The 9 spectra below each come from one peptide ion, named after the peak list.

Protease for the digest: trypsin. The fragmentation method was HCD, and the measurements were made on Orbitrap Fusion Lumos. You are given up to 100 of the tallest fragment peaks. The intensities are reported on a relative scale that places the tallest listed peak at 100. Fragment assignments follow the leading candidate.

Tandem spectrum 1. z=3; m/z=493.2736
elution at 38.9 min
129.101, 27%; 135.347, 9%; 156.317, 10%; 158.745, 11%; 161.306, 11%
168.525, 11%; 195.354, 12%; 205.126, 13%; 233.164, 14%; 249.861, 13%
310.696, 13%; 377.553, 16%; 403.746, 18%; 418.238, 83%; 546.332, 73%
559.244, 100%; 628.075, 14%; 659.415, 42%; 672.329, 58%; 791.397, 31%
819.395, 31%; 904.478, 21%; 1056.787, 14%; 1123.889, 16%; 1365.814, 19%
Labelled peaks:
418.24,y4
546.33,y5 +K
659.42,y6 +L
403.75,y7(2+) +F
559.24,b5
672.33,b6 +L
819.40,b7 +F
791.40,a7
ID: REGTDLFLKSGVR
Estimated probability: 0.90

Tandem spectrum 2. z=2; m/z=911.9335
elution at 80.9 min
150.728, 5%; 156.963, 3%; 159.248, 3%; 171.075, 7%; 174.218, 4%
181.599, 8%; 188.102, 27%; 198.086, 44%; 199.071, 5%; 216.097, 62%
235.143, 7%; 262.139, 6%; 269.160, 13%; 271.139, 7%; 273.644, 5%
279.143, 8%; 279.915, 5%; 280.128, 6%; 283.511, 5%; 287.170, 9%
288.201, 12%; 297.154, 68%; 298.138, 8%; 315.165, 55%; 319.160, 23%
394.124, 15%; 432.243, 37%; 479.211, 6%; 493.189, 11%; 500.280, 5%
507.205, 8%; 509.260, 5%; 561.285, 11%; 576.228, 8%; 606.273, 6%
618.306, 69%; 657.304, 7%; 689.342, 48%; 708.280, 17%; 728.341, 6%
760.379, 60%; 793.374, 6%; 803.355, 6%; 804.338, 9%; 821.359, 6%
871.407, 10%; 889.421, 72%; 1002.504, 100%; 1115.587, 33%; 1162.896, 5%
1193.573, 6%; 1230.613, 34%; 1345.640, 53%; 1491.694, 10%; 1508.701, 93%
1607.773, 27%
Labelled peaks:
262.14,y2 +DK
319.16,y3 +G
432.24,y4 +L
561.29,y5 +E
618.31,y6 +G
689.34,y7 +A
760.38,y8 +A
889.42,y9 +E
1002.50,y10 +I
1115.59,y11 +I
1230.61,y12 +D
1345.64,y13 +D
1508.70,y14 +Y
1607.77,y15 +V
216.10,b2 +NT
315.17,b3 +V
708.28,b6 +YDD
821.36,b7 +I
871.41,y9-H2O
198.09,b2-H2O
199.07,b2-NH3
297.15,b3-H2O
298.14,b3-NH3
576.23,b5-NH3
803.36,b7-H2O
804.34,b7-NH3
188.10,a2
287.17,a3
793.37,a7
394.12,internal YDD
479.21,internal TVYD
493.19,internal VYDD
507.21,internal YDDI
ID: NTVYDDIIEAAGELGDK
Estimated probability: 0.99

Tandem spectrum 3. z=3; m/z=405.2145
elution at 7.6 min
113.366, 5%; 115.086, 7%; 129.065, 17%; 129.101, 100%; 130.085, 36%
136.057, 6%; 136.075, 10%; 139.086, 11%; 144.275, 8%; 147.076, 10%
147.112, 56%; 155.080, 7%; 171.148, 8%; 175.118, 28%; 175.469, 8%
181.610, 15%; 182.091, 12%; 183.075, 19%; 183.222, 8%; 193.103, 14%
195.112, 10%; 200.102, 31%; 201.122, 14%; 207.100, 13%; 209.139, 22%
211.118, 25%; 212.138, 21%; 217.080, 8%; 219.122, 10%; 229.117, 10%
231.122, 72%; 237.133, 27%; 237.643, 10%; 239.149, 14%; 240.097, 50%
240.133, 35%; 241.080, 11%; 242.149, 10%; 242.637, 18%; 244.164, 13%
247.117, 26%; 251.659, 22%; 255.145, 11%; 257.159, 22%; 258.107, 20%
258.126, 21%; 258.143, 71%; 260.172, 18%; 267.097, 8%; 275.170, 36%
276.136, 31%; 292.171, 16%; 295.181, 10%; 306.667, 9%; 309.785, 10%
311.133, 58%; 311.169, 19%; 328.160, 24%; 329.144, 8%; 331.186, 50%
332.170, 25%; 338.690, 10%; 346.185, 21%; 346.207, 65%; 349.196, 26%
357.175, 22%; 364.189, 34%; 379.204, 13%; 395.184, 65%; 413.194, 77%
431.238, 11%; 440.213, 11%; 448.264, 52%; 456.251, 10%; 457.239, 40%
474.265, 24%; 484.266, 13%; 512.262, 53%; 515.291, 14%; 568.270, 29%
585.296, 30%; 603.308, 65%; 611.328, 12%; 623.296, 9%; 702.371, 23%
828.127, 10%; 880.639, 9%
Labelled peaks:
147.11,y1 +K
275.17,y2 +Q
346.21,y3 +A
474.27,y4 +Q
603.31,y5 +E
702.37,y6 +V
276.14,b2 +M(ox)K
413.19,b3 +H
207.10,b3(2+)
512.26,b4 +V
611.33,b5 +V
129.10,y1-H2O
130.09,y1-NH3
257.16,y2-H2O
258.14,y2-NH3
456.25,y4-H2O
457.24,y4-NH3
585.30,y5-H2O
212.14,b2-CH4SO
258.13,b2-H2O
349.20,b3-CH4SO
395.18,b3-H2O
448.26,b4-CH4SO
484.27,a4
311.13,internal EQA-H2O
328.16,internal QAQ
329.14,internal EQA
357.18,internal VEQ
ID: M(ox)KHVVEQAQK
Estimated probability: 0.99

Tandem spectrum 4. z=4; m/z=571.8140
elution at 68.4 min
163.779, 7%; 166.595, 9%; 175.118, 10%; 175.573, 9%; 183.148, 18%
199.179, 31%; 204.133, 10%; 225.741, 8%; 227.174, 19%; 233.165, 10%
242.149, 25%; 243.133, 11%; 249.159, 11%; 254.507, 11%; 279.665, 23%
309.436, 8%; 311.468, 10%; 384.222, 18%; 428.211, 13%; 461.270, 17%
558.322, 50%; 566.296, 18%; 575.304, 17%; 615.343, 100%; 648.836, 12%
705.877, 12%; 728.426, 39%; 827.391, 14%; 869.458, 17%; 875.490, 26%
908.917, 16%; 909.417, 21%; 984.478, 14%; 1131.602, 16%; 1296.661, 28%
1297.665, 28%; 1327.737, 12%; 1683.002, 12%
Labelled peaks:
204.13,y2 +GK
461.27,y5 +TGV
558.32,y6 +P
279.67,y6(2+)
615.34,y7 +G
728.43,y8 +L
875.49,y9 +F
242.15,b3 +AGL
428.21,b5 +AD
575.30,b12(2+)
1296.66,b13 +F
648.84,b13(2+)
566.30,b12-H2O(2+)
1297.67,b13 M+1
ID: AGLADPNRPIGSFLFLGPTGVGK
Estimated probability: 0.90

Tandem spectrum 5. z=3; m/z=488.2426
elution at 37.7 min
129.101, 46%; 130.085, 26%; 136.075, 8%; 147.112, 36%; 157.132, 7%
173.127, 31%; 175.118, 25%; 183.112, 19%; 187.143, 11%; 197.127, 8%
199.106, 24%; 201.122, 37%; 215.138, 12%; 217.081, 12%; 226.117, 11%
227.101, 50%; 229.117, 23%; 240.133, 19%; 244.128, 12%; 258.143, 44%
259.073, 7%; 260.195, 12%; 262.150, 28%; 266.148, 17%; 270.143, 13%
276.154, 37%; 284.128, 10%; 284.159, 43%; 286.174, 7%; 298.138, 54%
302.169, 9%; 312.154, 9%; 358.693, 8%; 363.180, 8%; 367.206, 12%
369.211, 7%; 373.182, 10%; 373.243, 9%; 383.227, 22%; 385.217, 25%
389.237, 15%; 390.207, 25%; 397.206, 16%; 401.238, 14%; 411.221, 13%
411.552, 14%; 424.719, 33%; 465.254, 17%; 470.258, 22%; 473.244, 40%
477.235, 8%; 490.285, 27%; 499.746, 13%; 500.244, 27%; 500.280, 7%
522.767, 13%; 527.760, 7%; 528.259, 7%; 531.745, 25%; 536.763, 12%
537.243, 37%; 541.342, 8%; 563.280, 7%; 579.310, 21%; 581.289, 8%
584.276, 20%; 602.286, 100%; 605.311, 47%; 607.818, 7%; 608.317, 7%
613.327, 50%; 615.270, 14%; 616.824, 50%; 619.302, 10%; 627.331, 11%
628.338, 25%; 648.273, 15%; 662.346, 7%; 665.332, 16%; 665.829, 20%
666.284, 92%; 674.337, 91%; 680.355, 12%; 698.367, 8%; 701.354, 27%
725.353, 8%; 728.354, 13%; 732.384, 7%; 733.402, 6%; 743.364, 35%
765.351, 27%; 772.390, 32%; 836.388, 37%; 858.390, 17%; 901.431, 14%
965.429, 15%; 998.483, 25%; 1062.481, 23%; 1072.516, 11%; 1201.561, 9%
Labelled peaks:
175.12,y1 +R
262.15,y2 +S
390.21,y3 +Q
537.24,y4 +M(ox)
666.28,y5 +E
765.35,y6 +V
836.39,y7 +A
965.43,y8 +E
1062.48,y9 +P
531.75,y9(2+)
201.12,b2 +IS
302.17,b3 +T
401.24,b4 +V
627.33,b6 +PE
698.37,b7 +A
1201.56,b11
373.18,y3-NH3
473.24,y4-CH4SO
602.29,y5-CH4SO
648.27,y5-H2O
701.35,y6-CH4SO
772.39,y7-CH4SO
901.43,y8-CH4SO
998.48,y9-CH4SO
499.75,y9-CH4SO(2+)
183.11,b2-H2O
284.16,b3-H2O
383.23,b4-H2O
680.36,b7-H2O
173.13,a2
373.24,a4
298.14,internal PEA
397.21,internal VPEA
ID: ISTVPEAVEM(ox)QSR
Estimated probability: 0.99

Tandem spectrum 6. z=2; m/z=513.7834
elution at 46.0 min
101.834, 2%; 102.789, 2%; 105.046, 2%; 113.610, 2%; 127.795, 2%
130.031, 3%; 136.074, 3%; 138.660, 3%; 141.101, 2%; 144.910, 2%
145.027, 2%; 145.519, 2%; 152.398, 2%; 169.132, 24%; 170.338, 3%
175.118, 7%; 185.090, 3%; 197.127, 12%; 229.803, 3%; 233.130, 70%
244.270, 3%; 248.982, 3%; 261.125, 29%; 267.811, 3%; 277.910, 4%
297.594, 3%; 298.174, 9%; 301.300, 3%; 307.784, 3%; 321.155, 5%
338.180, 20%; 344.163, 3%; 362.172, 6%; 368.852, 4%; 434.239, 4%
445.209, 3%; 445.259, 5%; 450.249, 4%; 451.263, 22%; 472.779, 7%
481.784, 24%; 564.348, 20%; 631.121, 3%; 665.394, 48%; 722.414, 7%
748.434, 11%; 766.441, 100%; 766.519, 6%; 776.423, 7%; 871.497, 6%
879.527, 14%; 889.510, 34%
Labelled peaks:
175.12,y1 +R
338.18,y2 +Y
451.26,y3 +I
564.35,y4 +L
665.39,y5 +T
766.44,y6 +T
879.53,y7 +L
261.13,b2 +M(ox)L
362.17,b3 +T
321.16,y2-NH3
434.24,y3-NH3
748.43,y6-H2O
197.13,b2-CH4SO
298.17,b3-CH4SO
344.16,b3-H2O
445.21,b4-H2O
233.13,a2
481.78,prec-CH4SO(2+)
136.07,immonium Y
ID: M(ox)LTTLIYR
Estimated probability: 0.99

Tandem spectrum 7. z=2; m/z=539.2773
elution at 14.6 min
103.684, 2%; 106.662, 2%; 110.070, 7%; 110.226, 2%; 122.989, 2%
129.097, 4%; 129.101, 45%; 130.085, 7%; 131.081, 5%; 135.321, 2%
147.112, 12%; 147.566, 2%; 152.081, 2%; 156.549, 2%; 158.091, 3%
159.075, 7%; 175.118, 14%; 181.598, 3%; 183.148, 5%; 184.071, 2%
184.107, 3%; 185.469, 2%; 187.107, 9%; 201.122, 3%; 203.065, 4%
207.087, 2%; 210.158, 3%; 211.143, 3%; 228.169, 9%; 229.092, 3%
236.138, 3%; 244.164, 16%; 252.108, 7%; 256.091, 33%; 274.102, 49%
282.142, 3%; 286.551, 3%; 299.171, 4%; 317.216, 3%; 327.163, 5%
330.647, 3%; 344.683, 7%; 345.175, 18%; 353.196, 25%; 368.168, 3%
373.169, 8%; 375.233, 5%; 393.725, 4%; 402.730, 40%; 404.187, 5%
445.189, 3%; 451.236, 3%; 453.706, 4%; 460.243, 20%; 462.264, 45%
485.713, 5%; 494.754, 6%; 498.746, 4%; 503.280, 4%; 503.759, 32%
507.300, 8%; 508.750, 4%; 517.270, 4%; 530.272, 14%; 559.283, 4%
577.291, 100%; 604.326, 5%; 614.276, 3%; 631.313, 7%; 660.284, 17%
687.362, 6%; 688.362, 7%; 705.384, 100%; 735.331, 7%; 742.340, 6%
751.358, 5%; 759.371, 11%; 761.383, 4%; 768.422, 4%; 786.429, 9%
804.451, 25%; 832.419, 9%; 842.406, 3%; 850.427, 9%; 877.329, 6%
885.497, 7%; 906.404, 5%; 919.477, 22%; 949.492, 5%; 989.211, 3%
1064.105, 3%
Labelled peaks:
175.12,y1 +R
375.23,y3 +SL
462.26,y4 +S
577.29,y5 +D
705.38,y6 +K
353.20,y6(2+)
804.45,y7 +V
402.73,y7(2+)
919.48,y8 +D
460.24,y8(2+)
503.76,y9(2+) +S
159.08,b2 +AS
274.10,b3 +D
373.17,b4 +V
158.09,y1-NH3
559.28,y5-H2O
688.36,y6-NH3
344.68,y6-NH3(2+)
393.73,y7-H2O(2+)
451.24,y8-H2O(2+)
494.75,y9-H2O(2+)
256.09,b3-H2O
131.08,a2
345.18,a4
530.27,prec-H2O(2+)
201.12,internal SL
203.07,internal SD
228.17,internal VK
ID: ASDVKDSSLR
Estimated probability: 0.99

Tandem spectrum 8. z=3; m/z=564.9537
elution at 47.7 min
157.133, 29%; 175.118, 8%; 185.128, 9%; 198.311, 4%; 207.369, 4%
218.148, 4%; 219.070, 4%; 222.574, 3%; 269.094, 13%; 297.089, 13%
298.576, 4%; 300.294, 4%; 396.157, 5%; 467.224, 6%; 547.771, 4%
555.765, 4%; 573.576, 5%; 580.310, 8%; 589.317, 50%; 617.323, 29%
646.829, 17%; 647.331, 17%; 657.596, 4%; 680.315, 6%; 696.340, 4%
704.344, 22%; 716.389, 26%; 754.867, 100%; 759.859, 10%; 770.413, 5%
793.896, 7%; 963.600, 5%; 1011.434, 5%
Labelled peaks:
175.12,y1 +R
467.22,y3 +YE
580.31,y4 +L
589.32,y9(2+)
646.83,y10(2+) +D
704.34,y11(2+) +D
754.87,y12(2+) +T
185.13,b2 +AL
157.13,a2
647.33,y10(2+) M+1
ID: ALTDDERAQLLYER
Estimated probability: 0.99

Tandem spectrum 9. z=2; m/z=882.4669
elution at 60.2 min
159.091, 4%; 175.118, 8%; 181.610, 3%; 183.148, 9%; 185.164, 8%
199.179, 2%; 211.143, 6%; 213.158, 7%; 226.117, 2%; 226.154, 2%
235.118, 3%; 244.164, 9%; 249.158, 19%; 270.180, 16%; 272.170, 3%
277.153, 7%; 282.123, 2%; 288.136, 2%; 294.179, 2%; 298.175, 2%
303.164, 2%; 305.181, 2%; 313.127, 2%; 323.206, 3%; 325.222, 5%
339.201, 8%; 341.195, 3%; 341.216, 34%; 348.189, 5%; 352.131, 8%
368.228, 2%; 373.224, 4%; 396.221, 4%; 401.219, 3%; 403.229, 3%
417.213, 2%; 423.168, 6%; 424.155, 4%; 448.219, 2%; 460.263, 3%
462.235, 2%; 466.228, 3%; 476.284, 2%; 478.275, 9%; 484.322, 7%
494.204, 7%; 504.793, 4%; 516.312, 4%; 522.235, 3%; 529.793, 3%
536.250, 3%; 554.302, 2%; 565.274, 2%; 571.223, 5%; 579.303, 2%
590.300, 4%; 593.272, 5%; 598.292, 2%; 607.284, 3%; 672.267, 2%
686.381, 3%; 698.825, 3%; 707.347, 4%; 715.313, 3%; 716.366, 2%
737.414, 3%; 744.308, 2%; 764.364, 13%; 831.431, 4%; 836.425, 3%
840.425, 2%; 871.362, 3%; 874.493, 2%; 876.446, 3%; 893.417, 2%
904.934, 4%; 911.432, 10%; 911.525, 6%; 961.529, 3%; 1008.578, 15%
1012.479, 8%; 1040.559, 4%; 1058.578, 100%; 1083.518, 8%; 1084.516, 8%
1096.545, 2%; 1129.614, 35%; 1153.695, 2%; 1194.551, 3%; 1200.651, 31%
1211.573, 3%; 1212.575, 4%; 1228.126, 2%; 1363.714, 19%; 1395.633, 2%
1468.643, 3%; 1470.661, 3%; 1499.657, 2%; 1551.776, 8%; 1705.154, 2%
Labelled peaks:
175.12,y1 +R
403.23,y3 +ID
516.31,y4 +L
874.49,y8
961.53,y9 +S
1058.58,y10 +P
529.79,y10(2+)
1129.61,y11 +A
1200.65,y12 +A
1363.71,y13 +Y
1551.78,y15 +GM
213.16,b2 +IV
270.18,b3 +G
401.22,b4 +M
1040.56,y10-H2O
185.16,a2
373.22,a4
288.14,internal VGM
352.13,internal GMY
423.17,internal GMYA
ID: IVGMYAAPSGSTLLIDR
Estimated probability: 0.99